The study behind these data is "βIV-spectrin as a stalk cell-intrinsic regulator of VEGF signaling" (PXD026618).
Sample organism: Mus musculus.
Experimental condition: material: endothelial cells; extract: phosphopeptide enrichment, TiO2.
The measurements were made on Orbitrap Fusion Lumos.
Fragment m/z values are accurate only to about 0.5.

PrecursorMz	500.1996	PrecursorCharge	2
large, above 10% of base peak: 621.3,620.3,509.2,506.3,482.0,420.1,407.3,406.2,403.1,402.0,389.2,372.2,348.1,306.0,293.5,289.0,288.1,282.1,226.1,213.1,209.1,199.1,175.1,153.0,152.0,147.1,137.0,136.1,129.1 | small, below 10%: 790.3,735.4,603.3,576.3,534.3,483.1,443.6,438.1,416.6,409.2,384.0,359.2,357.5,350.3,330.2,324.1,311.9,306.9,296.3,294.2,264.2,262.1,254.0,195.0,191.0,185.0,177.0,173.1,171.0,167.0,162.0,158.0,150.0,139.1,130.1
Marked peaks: y1 (175.1), y2 (262.1), y3 (409.2), y4 (506.3), y4(2+) (254.0), y5 (620.3), y6 (735.4), y7(2+) (416.6), y1-NH3 (158.0), y5-NH3 (603.3), b2-H3PO4 (167.0), b3-H3PO4 (282.1), y5 isotope (621.3)
Candidate: S[Phospho]PDNPFSR (very strong)
Elemental formula: C39H59N12O17P | Error: -1.2 ppm | Explained intensity: 25% | Bond coverage: 7 of 7 | Protein: Transcription termination factor 2 (Ttf2, Q5NC05) | Location: 859-866 | Taxon: Mus musculus | Observed mass: 998.385 Da | Residues the ladder does not order: none